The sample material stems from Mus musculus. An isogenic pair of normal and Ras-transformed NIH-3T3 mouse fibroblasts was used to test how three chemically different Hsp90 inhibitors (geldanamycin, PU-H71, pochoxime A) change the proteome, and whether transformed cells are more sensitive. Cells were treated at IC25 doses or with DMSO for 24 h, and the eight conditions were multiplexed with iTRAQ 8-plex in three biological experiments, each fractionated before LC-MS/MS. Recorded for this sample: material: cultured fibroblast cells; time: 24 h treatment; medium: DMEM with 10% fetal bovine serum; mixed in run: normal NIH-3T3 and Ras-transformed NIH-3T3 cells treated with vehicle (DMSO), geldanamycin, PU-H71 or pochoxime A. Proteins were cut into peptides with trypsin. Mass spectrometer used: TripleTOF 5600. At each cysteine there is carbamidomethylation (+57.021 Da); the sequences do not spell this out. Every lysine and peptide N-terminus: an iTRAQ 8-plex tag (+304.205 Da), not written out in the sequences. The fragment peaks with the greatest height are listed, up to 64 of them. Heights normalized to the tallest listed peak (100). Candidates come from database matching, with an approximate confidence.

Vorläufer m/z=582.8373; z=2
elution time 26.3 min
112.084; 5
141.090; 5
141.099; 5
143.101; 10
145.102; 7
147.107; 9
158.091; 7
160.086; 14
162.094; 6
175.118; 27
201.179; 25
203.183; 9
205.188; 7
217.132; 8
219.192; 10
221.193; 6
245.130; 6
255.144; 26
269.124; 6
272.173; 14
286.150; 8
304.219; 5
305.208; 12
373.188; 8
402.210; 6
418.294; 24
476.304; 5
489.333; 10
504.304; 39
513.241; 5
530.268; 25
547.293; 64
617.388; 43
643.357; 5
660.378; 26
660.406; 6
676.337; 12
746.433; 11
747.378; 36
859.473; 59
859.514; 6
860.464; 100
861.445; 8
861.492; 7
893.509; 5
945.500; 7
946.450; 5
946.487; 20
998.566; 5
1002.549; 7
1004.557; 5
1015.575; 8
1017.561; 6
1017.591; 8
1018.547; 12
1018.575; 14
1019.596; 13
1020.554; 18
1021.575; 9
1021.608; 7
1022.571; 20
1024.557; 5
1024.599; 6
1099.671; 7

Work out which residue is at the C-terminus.
It is arginine (R).

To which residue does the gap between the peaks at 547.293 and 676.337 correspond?
Measured gap 129.044 versus residue mass 129.043: a match to glutamate (E).

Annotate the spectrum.
y1-NH3	158.091
y1	175.118
y2-NH3	255.144
y2	272.173
QFP internal	373.188
y3-NH3	402.210
b1	418.294
b2	489.333
y4-NH3	530.268
y4	547.293
y5	676.337
b4	746.433
y6	747.378
b5	893.509

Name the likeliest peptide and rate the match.
LAEQFPR
Est. probability: 99%

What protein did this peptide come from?
Transcription factor BTF3 homolog 4 (Btf3l4, Q9CQH7), residues 116 to 122.

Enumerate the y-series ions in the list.
y1, y2, y4, y5 and y6.

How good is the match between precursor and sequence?
The computed m/z is 582.8376; the error is therefore -0.4 ppm.